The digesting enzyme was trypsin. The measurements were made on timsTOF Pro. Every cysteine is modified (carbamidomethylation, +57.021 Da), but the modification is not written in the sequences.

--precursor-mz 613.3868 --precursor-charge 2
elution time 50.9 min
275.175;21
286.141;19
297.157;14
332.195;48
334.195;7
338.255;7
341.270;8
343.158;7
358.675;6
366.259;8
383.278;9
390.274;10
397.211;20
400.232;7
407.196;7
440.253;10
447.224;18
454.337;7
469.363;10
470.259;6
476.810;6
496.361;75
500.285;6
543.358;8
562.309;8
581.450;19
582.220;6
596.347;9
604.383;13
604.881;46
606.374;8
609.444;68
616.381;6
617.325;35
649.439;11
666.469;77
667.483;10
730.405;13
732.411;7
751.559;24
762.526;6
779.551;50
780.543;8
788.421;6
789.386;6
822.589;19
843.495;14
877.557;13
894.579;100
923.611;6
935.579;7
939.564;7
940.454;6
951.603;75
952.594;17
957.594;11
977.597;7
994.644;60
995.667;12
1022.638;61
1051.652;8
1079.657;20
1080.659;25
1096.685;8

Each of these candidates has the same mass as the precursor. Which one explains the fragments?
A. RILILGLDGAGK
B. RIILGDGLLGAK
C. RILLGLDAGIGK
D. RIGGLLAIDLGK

A.

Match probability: 0.99
Peak assignments:
275.175 y3
286.141 GLD internal
332.195 y4
383.278 b3
390.274 b7++
447.224 y5
496.361 b4
581.450 a5
604.383 precursor-H2O++
604.881 precursor-NH3++
609.444 b5
617.325 y7
649.439 b6-NH3
666.469 b6
730.405 y8
751.559 a7
762.526 b7-NH3
779.551 b7
843.495 y9
877.557 b8-NH3
894.579 b8
923.611 a9
939.564 y10-NH3
951.603 b9
994.644 a10
1022.638 b10
1051.652 y11-H2O
1079.657 b11
1080.659 b11 M+1